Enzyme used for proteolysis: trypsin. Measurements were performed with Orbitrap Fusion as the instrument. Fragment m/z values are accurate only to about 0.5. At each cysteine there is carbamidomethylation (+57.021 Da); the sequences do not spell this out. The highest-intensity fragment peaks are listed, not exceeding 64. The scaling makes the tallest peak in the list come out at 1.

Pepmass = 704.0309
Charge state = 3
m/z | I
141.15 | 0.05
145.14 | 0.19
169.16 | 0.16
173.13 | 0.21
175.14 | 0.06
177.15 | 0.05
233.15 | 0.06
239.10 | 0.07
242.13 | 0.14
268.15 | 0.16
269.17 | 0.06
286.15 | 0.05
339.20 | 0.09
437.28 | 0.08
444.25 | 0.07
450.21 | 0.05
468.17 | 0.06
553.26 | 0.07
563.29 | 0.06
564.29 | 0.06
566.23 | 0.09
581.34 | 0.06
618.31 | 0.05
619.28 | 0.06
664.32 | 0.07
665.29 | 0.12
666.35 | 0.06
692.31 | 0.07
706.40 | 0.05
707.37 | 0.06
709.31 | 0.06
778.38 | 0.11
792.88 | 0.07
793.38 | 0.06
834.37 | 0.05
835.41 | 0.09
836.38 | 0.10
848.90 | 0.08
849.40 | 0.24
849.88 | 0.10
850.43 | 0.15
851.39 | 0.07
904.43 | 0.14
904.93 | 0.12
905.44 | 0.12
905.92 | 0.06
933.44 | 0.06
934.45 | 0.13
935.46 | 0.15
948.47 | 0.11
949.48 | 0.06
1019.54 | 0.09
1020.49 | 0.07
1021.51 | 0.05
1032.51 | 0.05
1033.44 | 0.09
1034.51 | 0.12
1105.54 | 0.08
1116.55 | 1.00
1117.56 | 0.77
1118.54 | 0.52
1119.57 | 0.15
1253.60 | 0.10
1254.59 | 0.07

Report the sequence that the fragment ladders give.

The precursor's neutral mass is 2109.071 Da, given m/z 704.0309 and charge 3+.

y-ion series, C-terminus onward, starting at 19.018 (water plus a proton):
y1 175.14: +156.12 = R
y3 437.28: +262.14 = a gap that could be D + F, or D + M(+15.99), or M + M, or V + Y
y4 566.23: +128.95 = E
y5 665.29: +99.06 = V
y6 778.38: +113.09 = L/I
y7 849.40: +71.02 = A
y8 948.47: +99.07 = V
y9 1019.54: +71.07 = A
y10 1116.55: +97.01 = P
y11 1253.60: +137.05 = H
End of the y ladder to MH+: 856.48 = a gap, left open

Start at 1.007 (a proton) and follow the b series from the N-terminus:
b2 173.13: +172.12 = a gap that could be A + T, or D + G
b3 286.15: +113.02 = L/I

Joining the ladders at b 286.15 and y 1253.60: 571.34 = a gap, left open

That gives [172.12]L[571.34]HPAVALVE[262.14]R; these steps do not settle the rest. Any L could be I.

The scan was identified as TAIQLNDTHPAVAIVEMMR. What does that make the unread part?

Gap 172.12 -> TA (172.085)
Gap 571.34 -> QLNDT (571.260)
Gap 262.14 -> MM (262.081)
Its calculated mass is 2109.071 Da, and the precursor gives 2109.071.

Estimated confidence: secure
Fragment matches: {"y1": 175.14, "y3": 437.28, "y4": 566.23, "y5": 665.29, "y6": 778.38, "y7": 849.40, "y8": 948.47, "y9": 1019.54, "y10": 1116.55, "y11": 1253.60, "y14(2+)": 792.88, "y15(2+)": 848.90, "b2": 173.13, "b3": 286.15, "y11-18(2+)": 618.31, "b3-18": 268.15, "a2": 145.14, "y16-17(2+) or y16-18(2+)": 904.43, "y5+i": 666.35, "y8+i": 949.48, "y9+i": 1020.49, "y10+i": 1117.56, "y11+i": 1254.59}